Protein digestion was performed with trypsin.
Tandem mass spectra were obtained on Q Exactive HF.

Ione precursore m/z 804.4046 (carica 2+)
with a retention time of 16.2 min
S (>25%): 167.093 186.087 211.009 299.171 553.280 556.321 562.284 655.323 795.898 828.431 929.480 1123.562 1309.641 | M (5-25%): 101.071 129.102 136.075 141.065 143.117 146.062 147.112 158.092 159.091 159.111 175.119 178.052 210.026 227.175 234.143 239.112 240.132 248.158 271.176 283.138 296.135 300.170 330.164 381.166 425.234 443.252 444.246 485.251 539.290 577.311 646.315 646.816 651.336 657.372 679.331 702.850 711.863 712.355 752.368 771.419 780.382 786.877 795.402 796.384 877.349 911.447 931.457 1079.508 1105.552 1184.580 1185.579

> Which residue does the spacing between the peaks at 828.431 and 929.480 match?
A residue mass of 101.048, that of threonine (T), matches the observed gap of 101.049.

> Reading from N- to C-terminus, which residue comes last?
It is arginine (R).

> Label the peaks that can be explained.
929.480 -> y9; 1123.562 -> y10; 828.431 -> y8; 562.284 -> y10^2; 299.171 -> b3; 186.087 -> b2; 553.280 -> y10-H2O^2; 556.321 -> y5; 795.898 -> p-NH3^2; 1309.641 -> y11; 655.323 -> y11^2; 175.119 -> y1; 795.402 -> p-H2O^2; 679.331 -> b5; 646.816 -> y11-NH3^2; 158.092 -> a2; 381.166 -> internal WH[Carbamidomethyl]; 646.315 -> y11-H2O^2; 159.091 -> W immonium; 651.336 -> a5; 657.372 -> y6; 485.251 -> b4; 711.863 -> y12^2; 1105.552 -> y10-H2O; 780.382 -> b6; 271.176 -> a3; 296.135 -> internal H[Carbamidomethyl]T; 101.071 -> Q immonium; 539.290 -> y5-NH3; 283.138 -> internal PGQ; 300.170 -> internal LW

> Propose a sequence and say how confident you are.
NALWH[Carbamidomethyl]TGNTPGQVR
Chance of being right: 90%
Also possible: none close

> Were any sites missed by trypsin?
Zero missed sites.

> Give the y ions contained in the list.
y1, y5, y6, y8, y9, y10, y11 and y12.

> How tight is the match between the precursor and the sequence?
The theoretical m/z is 804.4055, which gives an error of -1.1 ppm.

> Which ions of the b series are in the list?
b2, b3, b4, b5 and b6.